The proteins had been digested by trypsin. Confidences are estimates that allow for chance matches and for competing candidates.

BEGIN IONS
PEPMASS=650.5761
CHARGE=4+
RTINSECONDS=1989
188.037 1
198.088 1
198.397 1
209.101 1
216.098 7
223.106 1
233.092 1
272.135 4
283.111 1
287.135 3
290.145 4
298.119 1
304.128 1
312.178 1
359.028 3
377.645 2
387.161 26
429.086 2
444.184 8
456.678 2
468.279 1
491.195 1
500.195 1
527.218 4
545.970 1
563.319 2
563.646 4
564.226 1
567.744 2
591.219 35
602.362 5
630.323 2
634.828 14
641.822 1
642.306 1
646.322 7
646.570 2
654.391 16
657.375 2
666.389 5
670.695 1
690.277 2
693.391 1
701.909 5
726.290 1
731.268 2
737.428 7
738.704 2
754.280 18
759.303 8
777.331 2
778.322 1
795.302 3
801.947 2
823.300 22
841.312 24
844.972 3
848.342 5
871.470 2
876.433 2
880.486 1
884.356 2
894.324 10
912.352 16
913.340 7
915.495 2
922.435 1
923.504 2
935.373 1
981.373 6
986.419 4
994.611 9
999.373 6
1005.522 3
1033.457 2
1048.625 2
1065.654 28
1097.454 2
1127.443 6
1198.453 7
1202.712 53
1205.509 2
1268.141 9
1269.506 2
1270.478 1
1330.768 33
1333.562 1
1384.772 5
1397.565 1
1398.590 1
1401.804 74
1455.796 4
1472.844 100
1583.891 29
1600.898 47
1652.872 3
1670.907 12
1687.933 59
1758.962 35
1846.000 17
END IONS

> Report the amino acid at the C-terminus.
Arginine, written R.

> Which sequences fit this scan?
RDN[+0.9840]GM[+15.9949]YSASQAAQHAALRPPLATR (prob. 0.99)

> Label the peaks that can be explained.
m/z 198.088: int. SQ-H2O
m/z 209.101: int. HA
m/z 216.098: int. SQ
m/z 272.135: b2
m/z 287.135: int. ASQ
m/z 377.645: b6²⁺
m/z 387.161: b3
m/z 444.184: b4
m/z 456.678: b8²⁺
m/z 491.195: b9-H2O²⁺
m/z 500.195: b9²⁺
m/z 527.218: b5-CH4SO
m/z 563.319: y16³⁺
m/z 564.226: b10²⁺
m/z 591.219: b5
m/z 646.322: prec-NH3⁴⁺
m/z 646.570: prec-NH3⁴⁺+i
m/z 654.391: y6
m/z 657.375: y12-NH3²⁺
m/z 690.277: b13-H2O²⁺
m/z 726.290: a6
m/z 754.280: b6
m/z 759.303: b14-NH3²⁺
m/z 823.300: b7-H2O
m/z 841.312: b7
m/z 871.470: y17-NH3²⁺
m/z 884.356: a8
m/z 912.352: b8
m/z 923.504: y18²⁺
m/z 981.373: b9-H2O
m/z 994.611: y9
m/z 999.373: b9
m/z 1048.625: y10-NH3
m/z 1065.654: y10
m/z 1127.443: b10
m/z 1202.712: y11
m/z 1205.509: b12-CH4SO
m/z 1269.506: b12
m/z 1330.768: y12
m/z 1384.772: y13-NH3
m/z 1397.565: b13
m/z 1401.804: y13
m/z 1472.844: y14
m/z 1583.891: y15-NH3
m/z 1600.898: y15
m/z 1670.907: y16-NH3
m/z 1687.933: y16
m/z 1758.962: y17
m/z 1846.000: y18

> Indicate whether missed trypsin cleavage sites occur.
Yes, 1; the enzyme did not cut after R1.